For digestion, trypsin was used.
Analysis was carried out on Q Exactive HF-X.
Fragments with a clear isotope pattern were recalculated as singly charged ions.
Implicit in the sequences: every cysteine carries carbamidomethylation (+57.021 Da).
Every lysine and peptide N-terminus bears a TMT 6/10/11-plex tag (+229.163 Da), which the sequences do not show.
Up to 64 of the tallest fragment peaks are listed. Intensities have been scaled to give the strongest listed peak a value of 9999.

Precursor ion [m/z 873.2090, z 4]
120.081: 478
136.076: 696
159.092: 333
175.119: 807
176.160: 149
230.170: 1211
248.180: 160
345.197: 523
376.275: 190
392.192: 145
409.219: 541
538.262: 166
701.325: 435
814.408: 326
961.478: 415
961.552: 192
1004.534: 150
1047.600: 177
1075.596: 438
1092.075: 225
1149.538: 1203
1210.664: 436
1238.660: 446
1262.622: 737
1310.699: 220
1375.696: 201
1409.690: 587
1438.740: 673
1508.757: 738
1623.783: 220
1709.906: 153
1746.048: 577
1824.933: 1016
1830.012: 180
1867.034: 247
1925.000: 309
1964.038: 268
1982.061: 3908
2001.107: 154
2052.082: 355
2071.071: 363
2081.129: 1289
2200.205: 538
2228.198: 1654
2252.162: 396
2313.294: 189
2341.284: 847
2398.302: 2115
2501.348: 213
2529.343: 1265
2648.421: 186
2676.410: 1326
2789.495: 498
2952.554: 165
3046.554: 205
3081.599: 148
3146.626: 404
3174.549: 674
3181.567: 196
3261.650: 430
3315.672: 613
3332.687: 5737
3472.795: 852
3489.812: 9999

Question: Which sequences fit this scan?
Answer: DVCKNYAEAKDVFLGMFLYEYAR (99%)

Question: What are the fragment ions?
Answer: y1 = 175.119; y3 = 409.219; y4 = 538.262; y5 = 701.325; y6 = 814.408; y7 = 961.478; y9 = 1149.538; y10 = 1262.622; y11 = 1409.690; y12 = 1508.757; y13 = 1623.783; y15 = 2052.082; y17 = 2252.162; y21 = 3046.554; b1 = 345.197; b4 = 961.552; b5 = 1075.596; b6 = 1238.660; b8 = 1438.740; b10 = 1867.034; b11 = 1982.061; b12 = 2081.129; b13 = 2228.198; b14 = 2341.284; b15 = 2398.302; b16 = 2529.343; b17 = 2676.410; b18 = 2789.495; b19 = 2952.554; b20 = 3081.599; y3-NH3 = 392.192; b11-H2O = 1964.038; a5 = 1047.600; a6 = 1210.664; a13 = 2200.205; a14 = 2313.294; a16 = 2501.348; a17 = 2648.421; precursor = 3489.812; imm. F = 120.081; imm. Y = 136.076; whole tag = 230.170

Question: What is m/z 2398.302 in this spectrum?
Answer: mz=2398.302; ion=b15; description=the first 15 residues (DVCKNYAEAKDVFLG), charge 1+

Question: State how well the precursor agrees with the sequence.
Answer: Taking 873.2093 as the calculated m/z, the error equals -0.3 ppm.